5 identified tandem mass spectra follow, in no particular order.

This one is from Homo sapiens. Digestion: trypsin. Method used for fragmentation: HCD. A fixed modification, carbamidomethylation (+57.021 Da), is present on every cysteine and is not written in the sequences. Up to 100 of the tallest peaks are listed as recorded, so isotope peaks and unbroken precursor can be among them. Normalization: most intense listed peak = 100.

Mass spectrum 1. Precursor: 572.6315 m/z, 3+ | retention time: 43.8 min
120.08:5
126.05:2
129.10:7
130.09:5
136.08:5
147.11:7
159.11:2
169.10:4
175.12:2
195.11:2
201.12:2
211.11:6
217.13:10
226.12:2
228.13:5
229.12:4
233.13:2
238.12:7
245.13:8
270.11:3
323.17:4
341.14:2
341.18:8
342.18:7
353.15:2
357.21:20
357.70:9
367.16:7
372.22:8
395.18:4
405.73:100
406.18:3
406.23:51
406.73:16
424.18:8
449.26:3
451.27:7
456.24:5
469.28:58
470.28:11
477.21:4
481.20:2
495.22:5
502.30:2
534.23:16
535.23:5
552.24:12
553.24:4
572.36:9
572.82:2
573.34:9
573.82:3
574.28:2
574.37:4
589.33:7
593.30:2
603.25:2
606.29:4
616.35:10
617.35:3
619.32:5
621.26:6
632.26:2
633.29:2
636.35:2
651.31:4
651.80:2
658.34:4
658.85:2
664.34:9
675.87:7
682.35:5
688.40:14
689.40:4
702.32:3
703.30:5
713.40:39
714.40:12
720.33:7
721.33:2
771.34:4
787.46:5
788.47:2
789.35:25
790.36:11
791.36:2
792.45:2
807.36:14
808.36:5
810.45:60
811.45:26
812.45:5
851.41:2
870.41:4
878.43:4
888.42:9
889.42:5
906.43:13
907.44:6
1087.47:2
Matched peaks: 147.11 -> y1, 372.22 -> y4, 469.28 -> y5, 616.35 -> y6, 713.40 -> y7, 810.45 -> y8, 405.73 -> y8(2+), 424.18 -> b5, 481.20 -> b6, 552.24 -> b7, 720.33 -> b9, 807.36 -> b10, 906.43 -> b11, 129.10 -> y1-H2O, 130.09 -> y1-NH3, 201.12 -> y2-NH3, 406.18 -> b5-H2O, 534.23 -> b7-H2O, 702.32 -> b9-H2O, 789.35 -> b10-H2O, 888.42 -> b11-H2O, 878.43 -> a11, 169.10 -> AP internal, 195.11 -> PP internal, 217.13 -> PF-CO internal, 226.12 -> GAP internal, 245.13 -> PF internal, 270.11 -> GPD internal, 323.17 -> PPGA internal, 341.14 -> PDGA internal, 342.18 -> PPF internal, 367.16 -> PGPD internal, 495.22 -> PGPDGA internal, 593.30 -> PPFPPG internal, 120.08 -> immonium F, 406.23 -> y8(2+) 13C, 406.73 -> y8(2+) 13C2, 470.28 -> y5 13C, 535.23 -> b7-H2O 13C, 553.24 -> b7 13C, 617.35 -> y6 13C, 714.40 -> y7 13C, 721.33 -> b9 13C, 790.36 -> b10-H2O 13C, 791.36 -> b10-H2O 13C2, 808.36 -> b10 13C, 811.45 -> y8 13C, 812.45 -> y8 13C2, 889.42 -> b11-H2O 13C, 907.44 -> b11 13C
Sequence: GPGPDGAPASVPPFPPGAK
Probability: 0.99
Other candidates: none close
Mods: none | Precursor error: +2.8 ppm | Intensity explained: 73%

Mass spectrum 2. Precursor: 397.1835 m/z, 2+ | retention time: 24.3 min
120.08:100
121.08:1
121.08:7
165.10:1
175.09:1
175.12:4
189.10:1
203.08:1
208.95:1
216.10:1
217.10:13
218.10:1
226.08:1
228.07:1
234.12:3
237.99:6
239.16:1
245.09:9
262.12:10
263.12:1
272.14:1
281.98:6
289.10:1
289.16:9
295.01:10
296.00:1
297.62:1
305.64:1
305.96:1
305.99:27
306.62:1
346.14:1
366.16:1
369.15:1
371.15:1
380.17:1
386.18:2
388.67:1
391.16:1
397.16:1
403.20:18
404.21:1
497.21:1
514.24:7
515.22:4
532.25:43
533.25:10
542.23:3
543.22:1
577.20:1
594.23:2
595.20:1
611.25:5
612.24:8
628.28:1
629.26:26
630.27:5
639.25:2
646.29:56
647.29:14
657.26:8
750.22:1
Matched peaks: 175.12 -> y1, 289.16 -> y2, 403.20 -> y3, 532.25 -> y4, 646.29 -> y5, 262.12 -> b2, 391.16 -> b3, 272.14 -> y2-NH3, 386.18 -> y3-NH3, 514.24 -> y4-H2O, 515.22 -> y4-NH3, 628.28 -> y5-H2O, 629.26 -> y5-NH3, 245.09 -> b2-NH3, 234.12 -> a2, 388.67 -> precursor-NH3(2+), 120.08 -> immonium F, 121.08 -> immonium F 13C, 263.12 -> b2 13C, 404.21 -> y3 13C, 533.25 -> y4 13C, 630.27 -> y5-NH3 13C, 647.29 -> y5 13C
Sequence: FNENNR
Probability: 0.99
Other candidates: none close
Mods: none | Precursor error: +1.2 ppm | Intensity explained: 74%

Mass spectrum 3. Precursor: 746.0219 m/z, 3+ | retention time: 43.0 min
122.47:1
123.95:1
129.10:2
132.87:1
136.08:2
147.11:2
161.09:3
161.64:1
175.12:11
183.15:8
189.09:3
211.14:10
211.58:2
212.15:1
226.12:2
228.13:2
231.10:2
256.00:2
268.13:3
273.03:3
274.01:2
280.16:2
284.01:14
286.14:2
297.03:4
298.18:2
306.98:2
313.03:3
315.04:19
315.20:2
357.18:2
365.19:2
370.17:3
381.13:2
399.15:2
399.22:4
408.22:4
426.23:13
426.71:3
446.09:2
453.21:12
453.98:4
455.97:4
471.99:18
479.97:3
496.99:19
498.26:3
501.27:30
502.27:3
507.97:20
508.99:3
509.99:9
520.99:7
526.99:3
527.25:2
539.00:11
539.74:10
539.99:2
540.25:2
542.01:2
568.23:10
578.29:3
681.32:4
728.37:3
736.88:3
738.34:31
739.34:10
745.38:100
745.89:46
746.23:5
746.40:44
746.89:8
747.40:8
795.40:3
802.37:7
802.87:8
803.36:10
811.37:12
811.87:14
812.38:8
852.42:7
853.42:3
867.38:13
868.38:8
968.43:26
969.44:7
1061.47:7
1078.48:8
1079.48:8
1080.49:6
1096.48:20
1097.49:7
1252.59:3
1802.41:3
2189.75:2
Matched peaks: 175.12 -> y1, 453.21 -> y3, 568.23 -> y4, 681.32 -> y5, 738.34 -> y6, 867.38 -> y7, 968.43 -> y8, 1096.48 -> y9, 1252.59 -> y11, 811.37 -> y15(2+), 189.09 -> b2, 286.14 -> b3, 399.22 -> b4, 1078.48 -> y9-H2O, 539.74 -> y9-H2O(2+), 802.37 -> y15-H2O(2+), 802.87 -> y15-NH3(2+), 268.13 -> b3-H2O, 161.09 -> a2, 280.16 -> PLS-H2O internal, 298.18 -> PLS internal, 370.17 -> PSAN internal, 426.23 -> PLSQ internal, 136.08 -> immonium Y, 739.34 -> y6 13C, 803.36 -> y15-NH3(2+) 13C, 811.87 -> y15(2+) 13C, 868.38 -> y7 13C, 969.44 -> y8 13C, 1079.48 -> y9-H2O 13C, 1080.49 -> y9-H2O 13C2, 1097.49 -> y9 13C
Sequence: STPLSQPSANGVQTEGLDYDR at M+1
Probability: 0.85
Other candidates: none close
Mods: none | Intensity explained: 36%

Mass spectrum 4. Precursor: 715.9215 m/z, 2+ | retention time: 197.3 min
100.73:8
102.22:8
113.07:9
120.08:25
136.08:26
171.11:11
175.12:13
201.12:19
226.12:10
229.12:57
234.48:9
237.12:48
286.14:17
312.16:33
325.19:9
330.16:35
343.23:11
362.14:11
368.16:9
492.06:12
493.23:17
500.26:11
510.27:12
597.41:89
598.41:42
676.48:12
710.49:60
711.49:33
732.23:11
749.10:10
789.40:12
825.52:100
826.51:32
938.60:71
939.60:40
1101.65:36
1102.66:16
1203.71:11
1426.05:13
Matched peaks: 175.12 -> y1, 597.41 -> y5, 710.49 -> y6, 825.52 -> y7, 938.60 -> y8, 1101.65 -> y9, 229.12 -> b2, 330.16 -> b3, 493.23 -> b4, 312.16 -> b3-H2O, 201.12 -> a2, 136.08 -> immonium Y, 598.41 -> y5 13C, 711.49 -> y6 13C, 826.51 -> y7 13C, 939.60 -> y8 13C, 1102.66 -> y9 13C
Sequence: IDTYLDIPLVIR
Probability: 0.99
Other candidates: none close
Mods: none | Precursor error: +7.2 ppm | Intensity explained: 71%

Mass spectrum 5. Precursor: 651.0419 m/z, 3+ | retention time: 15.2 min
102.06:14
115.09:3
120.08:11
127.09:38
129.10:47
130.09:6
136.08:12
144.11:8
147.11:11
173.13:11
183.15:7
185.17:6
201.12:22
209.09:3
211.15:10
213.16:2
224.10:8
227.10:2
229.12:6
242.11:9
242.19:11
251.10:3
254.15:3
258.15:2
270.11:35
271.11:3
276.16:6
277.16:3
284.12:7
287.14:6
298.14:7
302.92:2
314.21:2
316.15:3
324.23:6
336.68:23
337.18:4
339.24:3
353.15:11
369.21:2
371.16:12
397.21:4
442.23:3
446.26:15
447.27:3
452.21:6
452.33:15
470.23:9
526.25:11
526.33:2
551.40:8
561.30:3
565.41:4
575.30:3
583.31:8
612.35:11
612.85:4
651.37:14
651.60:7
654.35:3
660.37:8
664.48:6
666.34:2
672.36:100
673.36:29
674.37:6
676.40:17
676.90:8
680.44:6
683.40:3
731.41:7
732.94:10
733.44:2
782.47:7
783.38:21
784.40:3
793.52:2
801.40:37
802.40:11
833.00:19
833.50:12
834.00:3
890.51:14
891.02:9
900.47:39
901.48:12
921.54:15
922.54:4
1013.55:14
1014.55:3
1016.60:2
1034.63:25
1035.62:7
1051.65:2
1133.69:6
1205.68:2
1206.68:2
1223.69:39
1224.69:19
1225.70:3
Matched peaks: 147.11 -> y1, 276.16 -> y2, 446.26 -> y4, 575.30 -> y5, 672.36 -> y6, 336.68 -> y6(2+), 801.40 -> y7, 900.47 -> y8, 1013.55 -> y9, 1223.69 -> y11, 612.35 -> y11(2+), 676.40 -> y12(2+), 732.94 -> y13(2+), 782.47 -> y14(2+), 833.00 -> y15(2+), 890.51 -> y16(2+), 287.14 -> b2, 1051.65 -> b9, 526.33 -> b9(2+), 129.10 -> y1-H2O, 130.09 -> y1-NH3, 258.15 -> y2-H2O, 654.35 -> y6-H2O, 783.38 -> y7-H2O, 1205.68 -> y11-H2O, 270.11 -> b2-NH3, 371.16 -> b3-NH3, 470.23 -> b4-NH3, 583.31 -> b5-NH3, 921.54 -> b8-NH3, 1034.63 -> b9-NH3, 1133.69 -> b10-NH3, 144.11 -> a1, 173.13 -> TV-CO internal, 183.15 -> PL-CO internal, 185.17 -> VI-CO internal, 201.12 -> TV internal, 209.09 -> EP-H2O internal, 211.15 -> PL internal, 213.16 -> VI internal, 227.10 -> EP internal, 229.12 -> VE internal, 242.19 -> IK internal, 284.12 -> PEG internal, 298.14 -> DTV-H2O internal, 314.21 -> TVI internal, 316.15 -> DTV internal, 324.23 -> PLL internal, 339.24 -> IKP internal, 397.21 -> PEGL internal, 452.33 -> IKPL internal, 526.25 -> PEGLE internal, 102.06 -> immonium E, 271.11 -> b2-NH3 13C, 337.18 -> y6(2+) 13C, 612.85 -> y11(2+) 13C, 673.36 -> y6 13C, 674.37 -> y6 13C2, 676.90 -> y12(2+) 13C, 733.44 -> y13(2+) 13C, 833.50 -> y15(2+) 13C, 834.00 -> y15(2+) 13C2, 891.02 -> y16(2+) 13C, 901.48 -> y8 13C, 922.54 -> b8-NH3 13C, 1035.62 -> b9-NH3 13C, 1206.68 -> y11-H2O 13C, 1224.69 -> y11 13C, 1225.70 -> y11 13C2
Sequence: [Carbamyl]-KDTVIKPLLVEPEGLEK
Probability: 0.99
Other candidates: none close
Mods: carbamylation on the N-terminus | Precursor error: +0.1 ppm | Intensity explained: 81%